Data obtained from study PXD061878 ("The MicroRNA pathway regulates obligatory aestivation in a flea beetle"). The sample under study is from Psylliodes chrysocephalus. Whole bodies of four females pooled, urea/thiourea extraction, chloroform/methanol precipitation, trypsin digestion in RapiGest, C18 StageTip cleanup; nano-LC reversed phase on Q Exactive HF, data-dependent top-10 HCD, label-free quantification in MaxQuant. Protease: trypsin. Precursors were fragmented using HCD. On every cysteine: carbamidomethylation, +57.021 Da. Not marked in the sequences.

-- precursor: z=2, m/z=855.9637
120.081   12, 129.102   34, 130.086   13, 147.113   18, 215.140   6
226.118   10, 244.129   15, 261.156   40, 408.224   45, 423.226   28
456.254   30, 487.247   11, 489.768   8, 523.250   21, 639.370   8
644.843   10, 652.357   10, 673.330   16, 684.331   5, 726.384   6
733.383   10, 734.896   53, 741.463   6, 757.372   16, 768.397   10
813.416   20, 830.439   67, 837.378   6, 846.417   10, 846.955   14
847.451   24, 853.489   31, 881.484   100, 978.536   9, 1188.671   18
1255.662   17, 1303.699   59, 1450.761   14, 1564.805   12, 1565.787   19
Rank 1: IEGRPGASLPPLDFNK [firm]
Theoretical neutral mass: 1709.9101 Da | Mass error: +1.6 ppm | Explained intensity: 88% | Cleavages seen: 9 of 15 | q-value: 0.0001 | Protein: Pyruvate carboxylase (PSYICH_LOCUS11609, A0A9P0CYZ9) | Location: 980-995 | Species: Psylliodes chrysocephalus | Measured neutral mass: 1709.913 Da | Stretches of unproven order: I1-E2, G3-R4, P5-S8, P11-L12
Annotated peaks: immonium F (120.081), y(1)-H2O (129.102), y(1)-NH3 (130.086), y(1) (147.113), a(2) (215.140), int. PGA (226.118), y(2)-NH3 (244.129), y(2) (261.156), y(3) (408.224), int. PPLD (423.226), b(4) (456.254), b(10)++ (489.768), y(4) (523.250), b(13)++ (652.357), int. PPLDFN (684.331), y(14)-NH3++ (726.384), y(6) (733.383), y(14)++ (734.896), b(8) (768.397), y(7)-NH3 (813.416), y(7) (830.439), p-H2O++ (846.955), p-NH3++ (847.451), a(9) (853.489), b(9) (881.484), b(10) (978.536), b(12) (1188.671), y(12) (1255.662), b(13) (1303.699), b(14) (1450.761), b(15) (1564.805)